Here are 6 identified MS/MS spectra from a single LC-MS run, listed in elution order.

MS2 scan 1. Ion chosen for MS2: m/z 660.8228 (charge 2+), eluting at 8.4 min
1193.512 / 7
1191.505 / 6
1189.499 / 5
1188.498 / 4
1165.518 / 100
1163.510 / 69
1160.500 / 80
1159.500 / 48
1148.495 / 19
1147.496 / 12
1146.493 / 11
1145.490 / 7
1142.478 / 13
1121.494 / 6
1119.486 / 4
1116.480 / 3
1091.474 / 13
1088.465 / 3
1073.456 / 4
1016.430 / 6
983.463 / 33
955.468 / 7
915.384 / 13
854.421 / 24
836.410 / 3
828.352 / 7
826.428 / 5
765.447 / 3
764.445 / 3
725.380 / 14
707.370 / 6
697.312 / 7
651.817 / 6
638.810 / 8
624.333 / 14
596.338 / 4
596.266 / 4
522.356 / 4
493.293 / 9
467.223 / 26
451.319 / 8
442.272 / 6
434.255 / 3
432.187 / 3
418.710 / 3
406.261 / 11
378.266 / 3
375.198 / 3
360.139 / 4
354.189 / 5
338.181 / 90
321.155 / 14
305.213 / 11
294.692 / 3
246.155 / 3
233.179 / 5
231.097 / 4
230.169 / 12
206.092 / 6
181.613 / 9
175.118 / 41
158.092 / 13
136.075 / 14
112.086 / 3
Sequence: (tmtpro)-TSMTEEYR - 99%
Bonds covered: 7 of 7
Peak labels: 175.118 (y1), 338.181 (y2), 467.223 (y3), 596.266 (y4), 697.312 (y5), 828.352 (y6), 915.384 (y7), 406.261 (b1), 493.293 (b2), 624.333 (b3), 725.380 (b4), 854.421 (b5), 983.463 (b6), 158.092 (y1-NH3), 321.155 (y2-NH3), 707.370 (b4-H2O), 836.410 (b5-H2O), 378.266 (a1), 596.338 (a3), 826.428 (a5), 955.468 (a6), 651.817 (parent-H2O^2), 360.139 (int TEE), 112.086 (imm R-NH3), 136.075 (imm Y), 305.213 (intact tag)

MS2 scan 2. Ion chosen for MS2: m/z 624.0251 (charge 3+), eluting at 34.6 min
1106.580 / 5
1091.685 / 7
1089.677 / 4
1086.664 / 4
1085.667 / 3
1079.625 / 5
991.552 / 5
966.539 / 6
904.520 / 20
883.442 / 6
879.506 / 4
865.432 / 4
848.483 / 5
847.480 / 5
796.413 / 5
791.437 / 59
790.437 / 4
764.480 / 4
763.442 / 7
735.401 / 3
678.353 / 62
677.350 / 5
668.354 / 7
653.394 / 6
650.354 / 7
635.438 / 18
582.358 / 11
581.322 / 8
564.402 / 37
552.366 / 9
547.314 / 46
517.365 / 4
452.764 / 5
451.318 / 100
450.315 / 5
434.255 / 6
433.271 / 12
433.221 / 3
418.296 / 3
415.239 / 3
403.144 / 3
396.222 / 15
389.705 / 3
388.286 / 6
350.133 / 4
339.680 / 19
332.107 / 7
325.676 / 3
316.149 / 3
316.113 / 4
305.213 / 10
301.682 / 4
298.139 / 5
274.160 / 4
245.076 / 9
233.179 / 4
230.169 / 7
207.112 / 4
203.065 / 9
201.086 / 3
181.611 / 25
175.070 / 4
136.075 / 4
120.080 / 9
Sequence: (tmtpro)-QNMILSDEAIK(tmtpro) - 99%
Bonds covered: 10 of 10
Peak labels: 451.318 (y1), 564.402 (y2), 635.438 (y3), 764.480 (y4), 879.506 (y5), 966.539 (y6), 1079.625 (y7), 433.271 (b1), 547.314 (b2), 678.353 (b3), 791.437 (b4), 904.520 (b5), 991.552 (b6), 1106.580 (b7), 650.354 (a3), 763.442 (a4), 175.070 (int SD-CO), 201.086 (int EA), 203.065 (int SD), 245.076 (int DE), 298.139 (int LSD-H2O), 316.113 (int DEA), 316.149 (int LSD), 332.107 (int SDE), 403.144 (int SDEA), 305.213 (intact tag)
Probable co-eluting peptide: (tmtpro)-EFSQSFDAAMK(tmtpro) [z=3] - 581.322 (b2), 582.358 (y2), 653.394 (y3), 668.354 (b3), 796.413 (b4), 883.442 (b5)

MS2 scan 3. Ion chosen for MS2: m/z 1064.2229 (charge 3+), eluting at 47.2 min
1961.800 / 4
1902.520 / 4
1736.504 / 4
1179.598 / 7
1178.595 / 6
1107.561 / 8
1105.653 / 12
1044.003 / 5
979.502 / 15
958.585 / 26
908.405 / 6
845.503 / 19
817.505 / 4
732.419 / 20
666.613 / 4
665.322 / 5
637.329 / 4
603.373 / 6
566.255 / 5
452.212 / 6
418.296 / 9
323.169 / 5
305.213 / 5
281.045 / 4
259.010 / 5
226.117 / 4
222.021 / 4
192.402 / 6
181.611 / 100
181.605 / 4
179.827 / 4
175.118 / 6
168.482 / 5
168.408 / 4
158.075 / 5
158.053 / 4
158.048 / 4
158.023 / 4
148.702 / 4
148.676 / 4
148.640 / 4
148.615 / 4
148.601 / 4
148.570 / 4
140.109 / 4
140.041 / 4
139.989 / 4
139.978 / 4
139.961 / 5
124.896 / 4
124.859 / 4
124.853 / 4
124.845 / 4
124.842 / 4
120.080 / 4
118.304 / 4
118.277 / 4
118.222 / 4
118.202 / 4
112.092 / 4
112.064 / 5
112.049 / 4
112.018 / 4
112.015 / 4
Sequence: (tmtpro)-IGQELLFPPQENVQDAGAPGGHTQNLR - 90%
Bonds covered: 10 of 26
Peak labels: 175.118 (y1), 979.502 (y9), 1107.561 (y11), 1178.595 (y12), 418.296 (b1), 603.373 (b3), 732.419 (b4), 845.503 (b5), 958.585 (b6), 1105.653 (b7), 817.505 (a5), 226.117 (int GAP), 323.169 (int PPQ), 452.212 (int PPQE), 566.255 (int PPQEN), 665.322 (int PPQENV), 120.080 (imm F), 305.213 (intact tag), 1179.598 (y12 iso1)

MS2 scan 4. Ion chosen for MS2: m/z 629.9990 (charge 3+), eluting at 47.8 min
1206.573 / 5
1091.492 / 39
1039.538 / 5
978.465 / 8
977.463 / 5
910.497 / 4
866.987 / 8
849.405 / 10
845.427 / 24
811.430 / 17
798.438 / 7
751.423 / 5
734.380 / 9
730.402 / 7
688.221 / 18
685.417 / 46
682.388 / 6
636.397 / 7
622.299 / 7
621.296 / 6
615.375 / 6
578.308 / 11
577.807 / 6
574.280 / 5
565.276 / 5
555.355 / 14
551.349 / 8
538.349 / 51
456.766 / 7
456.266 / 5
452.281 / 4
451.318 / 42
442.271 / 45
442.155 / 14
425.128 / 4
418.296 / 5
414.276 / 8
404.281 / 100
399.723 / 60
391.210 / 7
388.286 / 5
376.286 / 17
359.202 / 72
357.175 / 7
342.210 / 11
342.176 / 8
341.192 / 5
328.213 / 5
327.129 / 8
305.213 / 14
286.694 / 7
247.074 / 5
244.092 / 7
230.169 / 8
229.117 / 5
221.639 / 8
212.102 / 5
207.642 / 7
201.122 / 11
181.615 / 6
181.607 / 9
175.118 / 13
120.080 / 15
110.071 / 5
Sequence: (tmtpro)-HLQDLQDIFDPSR - 99%
Bonds covered: 10 of 12
Peak labels: 175.118 (y1), 359.202 (y3), 621.296 (y5), 734.380 (y6), 849.405 (y7), 977.463 (y8), 442.271 (b1), 221.639 (b1^2), 555.355 (b2), 342.210 (b3^2), 798.438 (b4), 399.723 (b4^2), 456.266 (b5^2), 577.807 (b7^2), 341.192 (y3-H2O), 342.176 (y3-NH3), 391.210 (b4-NH3^2), 414.276 (a1), 357.175 (int LQD), 110.071 (imm H), 120.080 (imm F), 305.213 (intact tag)

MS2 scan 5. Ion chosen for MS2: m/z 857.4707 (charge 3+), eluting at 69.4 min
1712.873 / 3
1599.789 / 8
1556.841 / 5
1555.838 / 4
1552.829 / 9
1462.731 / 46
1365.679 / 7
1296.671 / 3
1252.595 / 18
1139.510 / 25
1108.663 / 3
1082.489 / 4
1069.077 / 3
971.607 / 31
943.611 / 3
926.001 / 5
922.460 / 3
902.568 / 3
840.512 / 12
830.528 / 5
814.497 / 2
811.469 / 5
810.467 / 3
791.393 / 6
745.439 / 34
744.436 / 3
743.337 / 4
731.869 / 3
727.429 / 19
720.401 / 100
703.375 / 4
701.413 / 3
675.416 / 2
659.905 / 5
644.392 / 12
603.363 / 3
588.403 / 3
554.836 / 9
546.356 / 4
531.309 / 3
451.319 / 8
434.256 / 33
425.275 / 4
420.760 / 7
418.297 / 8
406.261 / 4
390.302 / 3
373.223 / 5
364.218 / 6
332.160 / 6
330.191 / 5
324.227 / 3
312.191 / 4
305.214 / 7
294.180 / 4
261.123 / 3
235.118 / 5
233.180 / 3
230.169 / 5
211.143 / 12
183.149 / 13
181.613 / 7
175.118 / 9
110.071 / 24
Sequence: (tmtpro)-EPLTIIHPLLGC(cam)SDPYALTR - 99%
Bonds covered: 14 of 19
Peak labels: 175.118 (y1), 720.401 (y6), 922.460 (y8), 1082.489 (y9), 1139.510 (y10), 1252.595 (y11), 1365.679 (y12), 1462.731 (y13), 731.869 (y13^2), 1599.789 (y14), 1712.873 (y15), 1069.077 (y19^2), 434.256 (b1), 531.309 (b2), 644.392 (b3), 745.439 (b4), 971.607 (b6), 1108.663 (b7), 554.836 (b7^2), 603.363 (b8^2), 659.905 (b9^2), 926.001 (b14^2), 703.375 (y6-NH3), 791.393 (y14-H2O^2), 727.429 (b4-H2O), 840.512 (b5-H2O), 406.261 (a1), 943.611 (a6), 183.149 (int PL-CO), 211.143 (int PL), 235.118 (int HP), 261.123 (int PY), 294.180 (int PLT-H2O), 312.191 (int PLT), 324.227 (int PLL), 332.160 (int PYA), 425.275 (int PLTI), 675.416 (int PLTIIH), 110.071 (imm H), 305.214 (intact tag)

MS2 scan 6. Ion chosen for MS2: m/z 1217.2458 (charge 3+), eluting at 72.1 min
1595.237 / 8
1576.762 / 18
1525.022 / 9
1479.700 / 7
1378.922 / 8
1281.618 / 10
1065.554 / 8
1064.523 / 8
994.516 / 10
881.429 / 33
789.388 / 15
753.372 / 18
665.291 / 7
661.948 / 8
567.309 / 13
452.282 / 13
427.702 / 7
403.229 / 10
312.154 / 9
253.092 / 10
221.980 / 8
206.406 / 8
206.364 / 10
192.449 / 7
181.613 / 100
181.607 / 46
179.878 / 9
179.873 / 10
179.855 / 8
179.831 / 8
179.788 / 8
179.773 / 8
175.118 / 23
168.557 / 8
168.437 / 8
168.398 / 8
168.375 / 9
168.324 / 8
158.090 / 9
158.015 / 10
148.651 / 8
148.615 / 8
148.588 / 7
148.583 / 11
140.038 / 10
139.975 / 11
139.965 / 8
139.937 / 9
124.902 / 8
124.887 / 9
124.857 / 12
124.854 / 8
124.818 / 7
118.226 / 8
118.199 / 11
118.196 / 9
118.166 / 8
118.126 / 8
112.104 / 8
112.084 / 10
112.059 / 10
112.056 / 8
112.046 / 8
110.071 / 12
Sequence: (tmtpro)-FDGEQLATDPVDHTDQPEFATELAWEIDR - 90%
Bonds covered: 12 of 28
Peak labels: 175.118 (y1), 403.229 (y3), 789.388 (y6), 1479.700 (y12), 1576.762 (y13), 452.282 (b1), 567.309 (b2), 753.372 (b4), 881.429 (b5), 994.516 (b6), 1065.554 (b7), 1281.618 (b9), 158.090 (y1-NH3), 312.154 (int DPV), 665.291 (int PVDHTD), 110.071 (imm H)

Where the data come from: This sample is of Homo sapiens origin. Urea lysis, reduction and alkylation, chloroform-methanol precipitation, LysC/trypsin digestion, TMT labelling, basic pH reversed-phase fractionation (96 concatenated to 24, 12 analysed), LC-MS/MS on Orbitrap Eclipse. Conditions of this sample: material: Merkel cell carcinoma cells. Enzyme used for proteolysis: trypsin. Data were collected with HCD fragmentation on Orbitrap Eclipse.